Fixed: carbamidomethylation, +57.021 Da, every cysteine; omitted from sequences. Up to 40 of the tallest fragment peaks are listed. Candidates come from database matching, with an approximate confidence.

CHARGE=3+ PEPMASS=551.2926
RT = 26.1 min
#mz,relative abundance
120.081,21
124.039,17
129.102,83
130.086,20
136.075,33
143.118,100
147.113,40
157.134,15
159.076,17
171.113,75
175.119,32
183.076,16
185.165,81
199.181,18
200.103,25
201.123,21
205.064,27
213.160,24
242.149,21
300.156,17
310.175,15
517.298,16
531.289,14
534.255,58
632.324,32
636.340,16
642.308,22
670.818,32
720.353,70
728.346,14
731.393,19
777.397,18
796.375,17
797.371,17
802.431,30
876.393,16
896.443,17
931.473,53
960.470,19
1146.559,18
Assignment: VIVGHWADKDVQER
Confidence in the match: 99%
Modified residues: none | Chemical formula: C73H114N22O22 | Precursor error: +4.9 ppm | Backbone bonds with an ion: 7 of 13 | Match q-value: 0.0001 | Precursor neutral mass: 1650.856 Da | Residues whose order the peaks leave open: V1-I2, A7-D10, V11-E13
Ions assigned: 175.119 (y1); 185.165 (a2); 213.160 (b2); 531.289 (y4); 642.308 (y10 2+); 670.818 (y11 2+); 720.353 (y12 2+); 960.470 (y8); 1146.559 (y9)

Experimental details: The digestion used trypsin.